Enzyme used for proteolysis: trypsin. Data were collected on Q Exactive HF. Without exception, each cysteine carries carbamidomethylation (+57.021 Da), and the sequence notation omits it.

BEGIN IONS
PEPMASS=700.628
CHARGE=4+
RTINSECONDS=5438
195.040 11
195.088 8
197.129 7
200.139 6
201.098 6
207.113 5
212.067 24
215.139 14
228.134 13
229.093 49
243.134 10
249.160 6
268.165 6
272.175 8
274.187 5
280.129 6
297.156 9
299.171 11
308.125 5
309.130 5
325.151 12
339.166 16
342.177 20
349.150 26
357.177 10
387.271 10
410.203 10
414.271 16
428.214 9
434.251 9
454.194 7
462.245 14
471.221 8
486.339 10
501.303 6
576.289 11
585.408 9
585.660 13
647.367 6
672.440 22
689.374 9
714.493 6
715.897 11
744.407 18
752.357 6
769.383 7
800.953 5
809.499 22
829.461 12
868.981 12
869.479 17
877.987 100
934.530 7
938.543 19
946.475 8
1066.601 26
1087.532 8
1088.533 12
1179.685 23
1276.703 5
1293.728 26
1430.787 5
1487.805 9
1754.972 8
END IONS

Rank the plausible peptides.
NNIEINAYIPGIGHNLQEHSVVLVR (confidence 99%)

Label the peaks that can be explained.
195.088: GH internal, 200.139: NI-CO internal, 201.098: a2, 212.067: b2-NH3, 215.139: IE-CO internal, 228.134: NI internal, 229.093: b2, 243.134: IE internal, 268.165: IPG internal, 274.187: y2, 299.171: INA internal, 309.130: GHN internal, 325.151: b3-NH3, 339.166: NIE-H2O internal, 342.177: b3, 349.150: NAY internal, 357.177: NIE internal, 387.271: y3, 428.214: EINA internal, 454.194: b4-NH3, 462.245: PGIGH internal, 471.221: b4, 486.339: y4, 576.289: PGIGHN internal, 585.408: y5, 585.660: y16+++, 647.367: y11++, 672.440: y6, 715.897: y12++, 744.407: y13++, 752.357: b7-NH3, 769.383: b7, 800.953: y14++, 809.499: y7, 829.461: y15++, 868.981: y16-H2O++, 869.479: y16-NH3++, 877.987: y16++, 934.530: y17++, 938.543: y8, 1066.601: y9, 1179.685: y10, 1276.703: y11-NH3, 1293.728: y11, 1430.787: y12, 1487.805: y13, 1754.972: y16

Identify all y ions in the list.
y2, y3, y4, y5, y6, y7, y8, y9, y10, y11, y12, y13, y14, y15, y16 and y17.

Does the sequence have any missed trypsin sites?
No missed sites.